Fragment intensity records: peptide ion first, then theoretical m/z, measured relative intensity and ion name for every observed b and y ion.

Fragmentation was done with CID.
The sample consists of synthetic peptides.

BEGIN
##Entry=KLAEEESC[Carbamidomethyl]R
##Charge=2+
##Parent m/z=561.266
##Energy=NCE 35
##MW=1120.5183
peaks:
175.12		3 [y1]
242.19		6 [b2]
313.22		4 [b3]
335.15		2 [y2]
405.16		1 [y6(2+)]
422.18		14 [y3]
440.68		2 [y7(2+)]
442.27		7 [b4]
474.21		3 [b8(2+)]
497.22		4 [y8(2+)]
551.22		27 [y4]
571.31		4 [b5]
680.27		32 [y5]
700.35		8 [b6]
809.31		27 [y6]
880.35		100 [y7]
947.41		6 [b8]
993.43		62 [y8]
END

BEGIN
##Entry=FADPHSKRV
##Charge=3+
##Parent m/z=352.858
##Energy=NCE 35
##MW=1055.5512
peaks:
219.11		9 [b2]
274.19		9 [y2]
313.69		9 [y5(2+)]
334.14		51 [b3]
362.22		100 [y6(2+)]
419.73		18 [y7(2+)]
455.25		24 [y8(2+)]
489.31		7 [y4]
END

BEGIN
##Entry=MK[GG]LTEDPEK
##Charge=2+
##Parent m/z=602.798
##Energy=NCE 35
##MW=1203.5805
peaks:
244.62		2 [y4(2+)]
276.16		3 [y2]
359.18		4 [b5(2+)]
359.67		2 [y6(2+)]
373.21		86 [y3]
374.19		38 [b2]
487.27		27 [b3]
488.24		27 [y4]
529.74		3 [b8(2+)]
537.28		21 [y8(2+)]
588.32		11 [b4]
617.28		11 [y5]
717.36		15 [b5]
718.33		46 [y6]
831.41		100 [y7]
832.39		95 [b6]
929.44		2 [b7]
1058.48		13 [b8]
1073.55		4 [y8]
END

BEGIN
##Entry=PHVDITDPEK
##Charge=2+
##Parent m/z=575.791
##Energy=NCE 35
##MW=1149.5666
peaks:
235.12		53 [b2]
276.16		2 [y2]
334.19		8 [b3]
373.21		96 [y3]
449.21		11 [b4]
488.24		6 [y4]
502.74		1 [b9(2+)]
527.26		45 [y9(2+)]
562.30		10 [b5]
589.28		8 [y5]
663.35		5 [b6]
702.37		11 [y6]
778.37		100 [b7]
817.39		39 [y7]
875.43		1 [b8]
916.46		75 [y8]
1004.47		9 [b9]
1053.52		4 [y9]
END

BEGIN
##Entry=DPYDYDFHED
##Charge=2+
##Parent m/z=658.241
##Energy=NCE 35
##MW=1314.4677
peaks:
213.09		6 [b2]
263.09		4 [y2]
376.15		19 [b3]
400.15		15 [y3]
413.16		8 [y6(2+)]
470.67		4 [y7(2+)]
491.18		27 [b4]
527.20		17 [b8(2+)]
547.21		33 [y4]
552.20		31 [y8(2+)]
591.72		100 [b9(2+)]
600.73		37 [y9(2+)]
662.24		2 [y5]
769.27		17 [b6]
825.30		44 [y6]
916.34		8 [b7]
940.33		48 [y7]
1053.39		8 [b8]
1103.40		19 [y8]
END